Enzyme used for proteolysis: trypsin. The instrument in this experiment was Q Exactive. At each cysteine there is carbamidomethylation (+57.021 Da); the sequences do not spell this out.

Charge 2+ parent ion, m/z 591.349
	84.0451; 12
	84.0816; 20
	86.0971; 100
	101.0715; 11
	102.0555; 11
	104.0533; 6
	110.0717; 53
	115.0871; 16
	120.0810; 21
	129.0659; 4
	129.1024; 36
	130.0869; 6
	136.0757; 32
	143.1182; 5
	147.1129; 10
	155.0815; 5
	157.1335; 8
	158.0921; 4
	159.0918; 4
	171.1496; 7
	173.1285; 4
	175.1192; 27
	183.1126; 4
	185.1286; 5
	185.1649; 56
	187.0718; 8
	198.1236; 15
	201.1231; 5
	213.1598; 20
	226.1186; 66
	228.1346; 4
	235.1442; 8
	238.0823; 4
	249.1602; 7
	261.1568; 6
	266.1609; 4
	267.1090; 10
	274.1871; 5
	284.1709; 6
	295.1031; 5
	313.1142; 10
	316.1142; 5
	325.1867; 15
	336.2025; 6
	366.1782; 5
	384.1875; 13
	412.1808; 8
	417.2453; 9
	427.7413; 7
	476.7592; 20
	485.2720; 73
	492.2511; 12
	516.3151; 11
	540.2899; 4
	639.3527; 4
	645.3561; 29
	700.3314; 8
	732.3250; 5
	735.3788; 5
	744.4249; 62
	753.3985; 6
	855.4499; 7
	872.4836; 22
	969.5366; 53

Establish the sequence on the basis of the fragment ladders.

Given a precursor m/z of 591.349 and a charge of 2+, the neutral mass equals 1180.683 Da.

Start at 19.018 (water plus a proton) and follow the y series from the C-terminus:
y1 175.1192: +156.1014 = R
y3 417.2453: +242.1261 = possibly E + L/I, or K + N (order not shown)
y4 516.3151: +99.0698 = V
y5 645.3561: +129.0410 = E
y6 744.4249: +99.0688 = V
y7 872.4836: +128.0587 = Q
y8 969.5366: +97.0530 = P
Difference between MH+ and the last y ion: 212.15 = possibly L/I + V (order not shown)

Together the steps give [gap 212.15]PQVEV[gap 242.1261]R, with each open stretch written as its mass.

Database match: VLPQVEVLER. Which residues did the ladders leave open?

212.15 = VL (calculated 212.152)
242.1261 = LE (calculated 242.127)
The peptide's calculated mass is 1180.682 Da.

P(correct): 0.99
Assignments: imm(L/I) = 86.0971 | y8 2+ = 485.2720 | PQ internal = 226.1186 | y6 = 744.4249 | a2 = 185.1649 | y8 = 969.5366 | y5 = 645.3561 | y1 = 175.1192 | y7 = 872.4836 | y8-NH3 2+ = 476.7592 | b2 = 213.1598 | PQV internal = 325.1867 | PQ-CO internal = 198.1236 | imm(E-H2O) = 84.0451 | imm(E) = 102.0555 | y4 = 516.3151 | imm(Q) = 101.0715 | y3 = 417.2453 | y7-H2O 2+ = 427.7413 | y7-NH3 = 855.4499 | QV internal = 228.1346 | y1-NH3 = 158.0921